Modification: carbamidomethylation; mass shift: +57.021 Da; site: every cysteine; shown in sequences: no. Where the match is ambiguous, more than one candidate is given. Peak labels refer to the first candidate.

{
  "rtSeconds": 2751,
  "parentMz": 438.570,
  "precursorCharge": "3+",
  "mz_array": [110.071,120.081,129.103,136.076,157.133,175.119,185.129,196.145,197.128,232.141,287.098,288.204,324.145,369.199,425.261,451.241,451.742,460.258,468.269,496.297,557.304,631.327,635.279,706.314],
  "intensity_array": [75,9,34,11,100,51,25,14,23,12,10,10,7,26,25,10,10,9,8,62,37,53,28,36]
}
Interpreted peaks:
immonium H 110.07
immonium Y 136.08
a2 157.13
y1 175.12
b2 185.13
y2 232.14
int. DNG 287.10
y3 369.20
y8²⁺ 451.24
y8²⁺+i 451.74
y4 468.27
y5 631.33
Call: ALIDNGVYVHGR, 99%
Modifications: none
Backbone bonds with an ion: 7 of 11
Order not shown by the fragments: A1-L2, I3-D4, N5-V7

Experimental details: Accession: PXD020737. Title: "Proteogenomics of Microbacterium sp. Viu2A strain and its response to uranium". Sample species: Microbacterium sp. Sample details: strain: Viu2A. Proteolysis: trypsin. Run on Q Exactive HF.